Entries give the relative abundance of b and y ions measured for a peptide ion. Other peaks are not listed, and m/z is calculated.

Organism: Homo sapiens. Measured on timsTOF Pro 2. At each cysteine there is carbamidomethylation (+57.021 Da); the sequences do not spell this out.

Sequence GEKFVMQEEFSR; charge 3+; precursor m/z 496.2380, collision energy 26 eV
262.15	354 <y2>
281.16	246 <b5++>
315.17	285 <b3>
409.22	846 <y3>
410.70	433 <b7++>
462.23	861 <b4>
538.26	891 <y4>
561.30	861 <b5>
650.82	384 <y10++>
667.30	999 <y5>
692.34	837 <b6>
795.36	261 <y6>
820.40	428 <b7>
926.40	202 <y7>
949.44	394 <b8>
1025.47	241 <y8>
1172.54	108 <y9>

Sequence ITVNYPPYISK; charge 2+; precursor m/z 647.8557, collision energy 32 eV
347.23	93 <y3>
428.25	124 <b4>
510.29	80 <y4>
591.31	148 <b5>
607.34	163 <y5>
704.40	999 <y6>
785.42	97 <b7>
867.46	134 <y7>
948.48	52 <b8>
981.50	373 <y8>
1061.57	19 <b9>
1080.57	19 <y9>
1181.62	177 <y10>

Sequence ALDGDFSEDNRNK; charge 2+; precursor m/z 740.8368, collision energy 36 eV
300.16	295 <b3>
472.20	676 <b5>
531.30	155 <y4>
646.33	872 <y5>
706.30	281 <b7>
775.37	661 <y6>
835.35	703 <b8>
862.40	999 <y7>
950.37	929 <b9>
1009.47	366 <y8>
1124.50	872 <y9>
1181.52	155 <y10>
1220.52	155 <b11>
1296.55	352 <y11>
1334.56	549 <b12>

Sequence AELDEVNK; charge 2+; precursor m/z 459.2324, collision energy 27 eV
201.09	35 <b2>
261.16	86 <y2>
314.17	9 <b3>
360.22	75 <y3>
429.20	15 <b4>
489.27	96 <y4>
558.24	31 <b5>
604.29	445 <y5>
657.31	39 <b6>
717.38	999 <y6>
771.35	13 <b7>
846.42	182 <y7>

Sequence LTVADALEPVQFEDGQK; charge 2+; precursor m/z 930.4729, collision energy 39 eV
314.21	402 <b3>
332.19	583 <y3>
385.24	333 <b4>
447.22	423 <y4>
500.27	333 <b5>
571.31	583 <b6>
576.26	402 <y5>
684.39	666 <b7>
723.33	479 <y6>
813.44	700 <b8>
851.39	430 <y7>
1009.56	597 <b10>
1047.51	999 <y9>
1137.61	430 <b11>
1176.55	423 <y10>
1284.68	69 <b12>
1289.64	381 <y11>
1360.67	291 <y12>
1413.73	139 <b13>
1475.70	375 <y13>
1585.77	291 <b15>

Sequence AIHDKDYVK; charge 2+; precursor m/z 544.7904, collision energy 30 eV
246.18	236 <y2>
322.19	275 <b3>
409.24	483 <y3>
437.21	410 <b4>
524.27	342 <y4>
565.31	258 <b5>
652.37	393 <y5>
680.34	174 <b6>
767.39	999 <y6>
843.40	365 <b7>
904.45	292 <y7>
942.47	410 <b8>
1017.54	140 <y8>

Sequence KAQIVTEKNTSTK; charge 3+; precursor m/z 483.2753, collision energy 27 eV
248.16	378 <y2>
328.20	504 <b3>
335.19	344 <y3>
436.24	235 <y4>
441.28	495 <b4>
454.74	688 <y8++>
540.35	185 <b5>
550.28	227 <y5>
557.32	999 <b10++>
560.81	520 <y10++>
600.83	537 <b11++>
624.84	453 <y11++>
641.40	386 <b6>
651.36	907 <b12++>
660.36	210 <y12++>
678.38	235 <y6>
770.44	411 <b7>
807.42	504 <y7>
908.47	92 <y8>
1120.62	84 <y10>

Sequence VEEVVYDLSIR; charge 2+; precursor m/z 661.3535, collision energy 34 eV
229.12	765 <b2>
358.16	739 <b3>
375.24	869 <y3>
457.23	324 <b4>
488.32	882 <y4>
603.35	156 <y5>
766.41	999 <y6>
834.39	130 <b7>
865.48	298 <y7>
964.55	714 <y8>
1093.59	130 <y9>
1222.63	480 <y10>

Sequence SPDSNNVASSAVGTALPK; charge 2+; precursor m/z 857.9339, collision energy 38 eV
529.33	597 <y5>
586.36	986 <y6>
685.42	999 <y7>
714.31	869 <b7>
756.46	130 <y8>
785.34	298 <b8>
843.49	726 <y9>
930.53	804 <y10>
959.41	376 <b10>
1001.56	558 <y11>
1100.63	688 <y12>
1129.51	636 <b12>
1214.67	454 <y13>

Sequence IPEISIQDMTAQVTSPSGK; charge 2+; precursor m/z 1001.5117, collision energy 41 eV
204.13	426 <y2>
291.17	280 <y3>
340.19	406 <b3>
388.22	999 <y4>
453.27	639 <b4>
475.25	440 <y5>
540.30	526 <b5>
576.30	566 <y6>
653.39	513 <b6>
675.37	460 <y7>
781.45	260 <b7>
803.43	766 <y8>
874.46	746 <y9>
896.47	919 <b8>
975.51	400 <y10>
1027.51	246 <b9>
1106.55	513 <y11>
1128.56	73 <b10>
1199.60	386 <b11>
1221.58	233 <y12>
1327.66	313 <b12>
1349.64	373 <y13>
1426.72	153 <b13>
1462.72	280 <y14>
1549.75	146 <y15>
1614.80	80 <b15>

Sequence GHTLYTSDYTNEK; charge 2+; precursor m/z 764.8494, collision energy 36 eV
195.09	977 <b2>
390.20	133 <y3>
409.22	522 <b4>
491.25	455 <y4>
572.28	111 <b5>
673.33	555 <b6>
769.34	533 <y6>
856.37	455 <y7>
875.39	266 <b8>
957.42	999 <y8>
1038.45	721 <b9>
1120.48	322 <y9>
1233.56	222 <y10>
1334.61	477 <y11>

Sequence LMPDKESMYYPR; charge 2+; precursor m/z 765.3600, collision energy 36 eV
435.24	791 <y3>
585.31	288 <b5>
598.30	312 <y4>
714.35	376 <b6>
729.34	791 <y5>
801.38	248 <b7>
816.37	999 <y6>
932.42	328 <b8>
945.41	360 <y7>
1073.51	304 <y8>
1188.54	80 <y9>
1258.55	88 <b10>
1285.59	759 <y10>
1416.63	80 <y11>

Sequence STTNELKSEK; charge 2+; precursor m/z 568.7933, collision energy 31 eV
290.13	453 <b3>
363.19	399 <y3>
491.28	251 <y4>
533.22	268 <b5>
604.37	530 <y5>
646.30	420 <b6>
733.41	530 <y6>
774.40	360 <b7>
847.45	600 <y7>
861.43	131 <b8>
948.50	999 <y8>
990.47	317 <b9>
1049.55	306 <y9>